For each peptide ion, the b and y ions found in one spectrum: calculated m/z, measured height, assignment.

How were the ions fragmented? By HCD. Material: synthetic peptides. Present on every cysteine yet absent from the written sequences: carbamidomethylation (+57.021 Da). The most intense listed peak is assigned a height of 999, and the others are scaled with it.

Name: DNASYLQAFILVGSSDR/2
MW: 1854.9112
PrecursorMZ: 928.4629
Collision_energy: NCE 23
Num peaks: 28
175.119 31 y1
230.077 112 b2
290.146 17 y2
301.114 160 b3
377.178 81 y3
388.146 112 b4
464.210 134 y4
521.231 999 y5
551.210 75 b5
620.300 413 y6
664.294 223 b6
733.384 558 y7
778.409 22 y14^2
792.352 121 b7
813.928 31 y15^2
846.468 315 y8
863.389 249 b8
993.536 478 y9
1010.458 166 b9
1064.573 510 y10
1123.542 230 b10
1192.632 575 y11
1236.626 208 b11
1305.716 464 y12
1335.694 207 b12
1392.716 46 b13
1468.779 195 y13
1555.812 112 y14

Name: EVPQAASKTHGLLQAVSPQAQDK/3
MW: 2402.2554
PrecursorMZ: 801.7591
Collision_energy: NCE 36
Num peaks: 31
147.113 145 y1
229.118 140 b2
262.140 218 y2
326.171 21 b3
343.677 41 y6^2
387.193 26 y7^2
390.198 185 y3
461.235 458 y4
525.272 42 b10^2
536.275 18 y10^2
589.294 79 y5
649.359 26 y12^2
686.347 999 y6
766.415 131 b15^2
773.379 902 y7
796.923 27 y15^2
860.971 26 y16^2
872.447 383 y8
904.487 58 y17^2
940.005 86 y18^2
943.484 481 y9
975.524 267 y19^2
1039.553 39 y20^2
1071.543 196 y10
1071.569 196 b21^2
1088.079 169 y21^2
1184.627 176 y11
1297.711 48 y12
1354.733 142 y13
1491.791 81 y14
1592.839 46 y15

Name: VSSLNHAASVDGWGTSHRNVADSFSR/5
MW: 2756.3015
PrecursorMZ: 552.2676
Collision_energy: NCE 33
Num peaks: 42
175.119 49 y1
187.108 127 b2
262.151 12 y2
319.666 10 b6^2
396.867 15 y10^3
409.219 20 y3
425.878 22 y11^3
434.220 7 b9^2
448.217 17 y8^2
459.560 24 y12^3
478.568 77 y13^3
496.251 244 y4
526.268 51 y9^2
540.594 42 y14^3
541.267 34 b11^2
559.601 79 y15^3
594.797 74 y10^2
597.943 61 y16^3
611.278 117 y5
630.966 15 y17^3
638.313 187 y11^2
638.326 187 b6
659.977 24 y18^3
682.315 113 y6
683.656 17 y19^3
688.837 202 y12^2
691.328 9 b14^2
707.335 11 y20^3
717.348 999 y13^2
753.021 24 y21^3
780.400 27 b8
781.384 22 y7
791.036 9 y22^3
810.387 121 y14^2
838.898 225 y15^2
867.432 29 b9
895.427 41 y8
896.411 251 y16^2
945.946 11 y17^2
989.462 11 y18^2
1024.980 12 y19^2
1060.499 19 y20^2

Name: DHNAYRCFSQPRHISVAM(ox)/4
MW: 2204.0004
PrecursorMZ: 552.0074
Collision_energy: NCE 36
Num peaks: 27
166.053 999 y1
237.090 453 y2
253.093 557 b2
336.159 18 y3
367.136 62 b3
379.172 15 b6^2
423.191 7 y4
438.173 32 b4
459.188 16 b7^2
511.565 28 b12^3
532.722 21 b8^2
557.252 161 b13^3
571.293 7 y10^2
576.238 22 b9^2
589.952 16 y14^3
594.946 110 b14^3
601.237 9 b5
623.957 361 b15^3
640.267 21 b10^2
651.645 29 y16^3
656.980 35 b16^3
680.659 17 b17^3
766.844 65 b12^2
835.374 179 b13^2
891.916 19 b14^2
935.432 93 b15^2
984.966 15 b16^2